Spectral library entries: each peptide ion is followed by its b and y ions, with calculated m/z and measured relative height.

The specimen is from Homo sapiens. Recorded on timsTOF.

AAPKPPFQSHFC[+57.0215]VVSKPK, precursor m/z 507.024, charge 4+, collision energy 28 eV
372.261=37 "y3"
459.293=64 "y4"
531.280=60 "b10^2"
558.361=57 "y5"
594.813=44 "y10^2"
657.429=40 "y6"
658.843=30 "y11^2"
684.830=54 "b12^2"
709.403=64 "b7"
780.903=100 "y13^2"
829.430=60 "y14^2"
964.528=26 "y8"
1101.587=23 "y9"

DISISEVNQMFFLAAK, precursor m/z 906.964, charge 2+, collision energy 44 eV
316.150=95 "b3"
516.266=100 "b5"
549.340=39 "y5"
827.448=38 "y7"
955.507=25 "y8"
1069.550=23 "y9"
1117.519=27 "b10"
1168.618=72 "y10"
1384.693=72 "y12"

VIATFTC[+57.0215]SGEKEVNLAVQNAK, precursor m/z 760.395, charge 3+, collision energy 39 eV
284.197=49 "b3"
332.193=20 "y3"
385.245=40 "b4"
460.251=46 "y4"
532.313=41 "b5"
559.320=34 "y5"
630.357=38 "y6"
743.441=26 "y7"
823.912=41 "y15^2"
825.414=51 "b15^2"
857.484=31 "y8"
874.436=47 "y16^2"
947.970=100 "y17^2"
956.552=26 "y9"
998.494=52 "y18^2"
1034.012=34 "y19^2"
1066.487=31 "b10"
1085.595=18 "y10"